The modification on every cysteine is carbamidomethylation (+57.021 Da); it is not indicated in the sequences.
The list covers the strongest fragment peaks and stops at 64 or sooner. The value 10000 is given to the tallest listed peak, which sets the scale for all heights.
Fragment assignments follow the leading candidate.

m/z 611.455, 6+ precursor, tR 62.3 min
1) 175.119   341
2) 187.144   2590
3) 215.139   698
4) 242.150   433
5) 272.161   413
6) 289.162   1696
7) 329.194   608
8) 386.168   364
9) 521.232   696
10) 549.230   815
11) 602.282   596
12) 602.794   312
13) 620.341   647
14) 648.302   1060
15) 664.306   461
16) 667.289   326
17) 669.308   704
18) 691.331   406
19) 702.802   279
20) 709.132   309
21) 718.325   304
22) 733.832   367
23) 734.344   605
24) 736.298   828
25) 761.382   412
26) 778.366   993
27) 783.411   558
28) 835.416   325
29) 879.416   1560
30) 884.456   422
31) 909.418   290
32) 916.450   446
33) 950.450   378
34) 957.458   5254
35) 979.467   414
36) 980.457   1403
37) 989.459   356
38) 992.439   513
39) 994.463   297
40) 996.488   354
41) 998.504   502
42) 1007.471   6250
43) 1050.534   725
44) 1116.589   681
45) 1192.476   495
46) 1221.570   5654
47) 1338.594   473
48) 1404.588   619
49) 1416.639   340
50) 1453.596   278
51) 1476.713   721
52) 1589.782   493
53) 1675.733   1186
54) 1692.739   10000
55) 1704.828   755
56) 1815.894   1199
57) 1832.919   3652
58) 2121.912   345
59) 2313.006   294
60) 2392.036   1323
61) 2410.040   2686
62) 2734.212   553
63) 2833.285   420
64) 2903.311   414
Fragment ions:
175.119	y1
289.162	y2
664.306	y5
957.458	y7
1338.594	y10
733.832	y11^2+
1692.739	y13
2313.006	y18
2410.040	y19
1416.639	y23^2+
2903.311	y24
386.168	b4
549.230	b5
648.302	b6
761.382	b7
1675.733	y13-NH3
2392.036	y19-H2O
521.232	a5
Suggested sequence: AGQEYVLAVSVHPYQNSQPEQHEDHRPYDNR 90%
PTMs: none
Calculated mass: 3662.6887 Da
Bond coverage: 14 of 30
Observed mass: 3662.686 Da
Residues whose order the peaks leave open: A1-E4, V9-H12, Y14-Q18, P19-E20, H22-D24, H25-R26, P27-D29

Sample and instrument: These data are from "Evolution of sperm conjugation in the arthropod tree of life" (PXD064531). The sample: organism: Cuerna striata; material: spermatostyles (pooled from several males); extract: SDS-PAGE gel slice, in-gel tryptic digest; fraction: gel slice 2. Proteolysis: trypsin. The experiment used Orbitrap Fusion Lumos as its mass spectrometer.